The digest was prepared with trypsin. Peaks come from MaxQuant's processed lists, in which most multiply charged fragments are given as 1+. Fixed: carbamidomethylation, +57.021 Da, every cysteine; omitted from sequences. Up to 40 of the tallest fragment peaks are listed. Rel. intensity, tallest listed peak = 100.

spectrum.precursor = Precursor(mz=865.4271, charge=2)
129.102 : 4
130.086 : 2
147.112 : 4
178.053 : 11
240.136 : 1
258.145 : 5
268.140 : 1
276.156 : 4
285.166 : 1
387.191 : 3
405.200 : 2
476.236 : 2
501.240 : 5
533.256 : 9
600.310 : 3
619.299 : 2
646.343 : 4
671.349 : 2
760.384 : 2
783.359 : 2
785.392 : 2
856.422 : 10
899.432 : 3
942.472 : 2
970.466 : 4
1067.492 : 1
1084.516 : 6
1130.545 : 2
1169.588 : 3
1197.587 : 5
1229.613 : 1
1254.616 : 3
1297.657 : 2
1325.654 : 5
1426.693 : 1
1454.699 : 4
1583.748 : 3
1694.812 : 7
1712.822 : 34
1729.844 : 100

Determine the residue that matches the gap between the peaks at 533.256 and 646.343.
Spacing 113.087 -> leucine or isoleucine (L/I), residue mass 113.084.

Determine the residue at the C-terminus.
Lysine, K.

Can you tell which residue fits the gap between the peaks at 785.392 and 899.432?
The match is asparagine (N): gap 114.040, residue mass 114.043.

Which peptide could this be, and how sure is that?
QRTDVANNANLGAEEK
Estimated probability: 0.98

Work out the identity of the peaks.
129.102 -> y1-H2O, 130.086 -> y1-NH3, 147.112 -> y1, 258.145 -> y2-H2O, 268.140 -> b2-NH3, 276.156 -> y2, 285.166 -> b2, 387.191 -> y3-H2O, 405.200 -> y3, 476.236 -> y4, 501.240 -> b4, 533.256 -> y5, 600.310 -> b5, 619.299 -> b12-NH3 2+, 646.343 -> y6, 671.349 -> b6, 760.384 -> y7, 783.359 -> b15-H2O 2+, 785.392 -> b7, 856.422 -> p-H2O 2+, 899.432 -> b8, 942.472 -> a9, 970.466 -> b9, 1067.492 -> b10-NH3, 1084.516 -> b10, 1130.545 -> y11, 1197.587 -> b11, 1229.613 -> y12, 1254.616 -> b12, 1297.657 -> a13, 1325.654 -> b13, 1454.699 -> b14, 1583.748 -> b15, 1729.844 -> p

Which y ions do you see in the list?
y1, y2, y3, y4, y5, y6, y7, y11 and y12.

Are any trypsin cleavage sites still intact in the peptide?
1; cleavage was missed after R2.